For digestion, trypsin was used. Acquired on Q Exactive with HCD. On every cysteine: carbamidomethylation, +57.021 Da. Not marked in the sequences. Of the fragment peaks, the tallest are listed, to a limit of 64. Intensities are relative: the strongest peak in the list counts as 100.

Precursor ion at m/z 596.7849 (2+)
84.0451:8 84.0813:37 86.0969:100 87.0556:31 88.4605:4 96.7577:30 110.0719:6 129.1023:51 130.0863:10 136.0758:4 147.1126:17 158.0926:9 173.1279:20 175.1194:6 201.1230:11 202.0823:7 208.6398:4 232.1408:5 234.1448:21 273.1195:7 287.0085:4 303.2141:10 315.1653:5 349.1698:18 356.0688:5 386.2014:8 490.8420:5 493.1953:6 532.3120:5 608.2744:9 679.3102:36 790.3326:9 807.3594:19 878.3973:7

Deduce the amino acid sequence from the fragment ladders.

A neutral mass of 1191.555 Da follows from the precursor at m/z 596.7849 with charge 2+.

For the y series, read from the C-terminus and start from water plus a proton (19.018):
y1 147.1126: +128.0948 = K
y2 234.1448: +87.0322 = S
y3 349.1698: +115.0250 = D
y5 608.2744: +259.1046 = a gap that may be C(+57.02) + V, or M + Q (this step gives no order)
y6 679.3102: +71.0358 = A
y7 807.3594: +128.0492 = Q
y8 878.3973: +71.0379 = A
From the last y ion to the whole peptide (MH+): 314.17 = a gap that may be K + W (this step gives no order)

Series: b; read from: N-terminus; start: a proton (1.007):
b2 201.1230: +200.1157 = a gap that may be L/I + S, or T + V (this step gives no order)
b3 315.1653: +114.0423 = N
b4 386.2014: +71.0361 = A

What the steps support is (200.1157 Da)NAQA(259.1046 Da)DSK; they leave the rest open.

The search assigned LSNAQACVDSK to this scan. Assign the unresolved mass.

200.1157: LS, 200.116 by calculation
259.1046: C[Carbamidomethyl]V, 259.099 by calculation
Whole peptide: calculated 1191.555 Da, measured 1191.555.

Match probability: 99%
Identified fragments:
| m/z | ion |
|---|---|
| 84.0451 | Q-NH3 immonium |
| 84.0813 | K-NH3 immonium |
| 86.0969 | L/I immonium |
| 87.0556 | N immonium |
| 129.1023 | y1-H2O |
| 130.0863 | y1-NH3 |
| 147.1126 | y1 |
| 173.1279 | a2 |
| 201.1230 | b2 |
| 202.0823 | SN internal |
| 234.1448 | y2 |
| 273.1195 | SNA internal |
| 315.1653 | b3 |
| 349.1698 | y3 |
| 386.2014 | b4 |
| 608.2744 | y5 |
| 679.3102 | y6 |
| 790.3326 | y7-NH3 |
| 807.3594 | y7 |
| 878.3973 | y8 |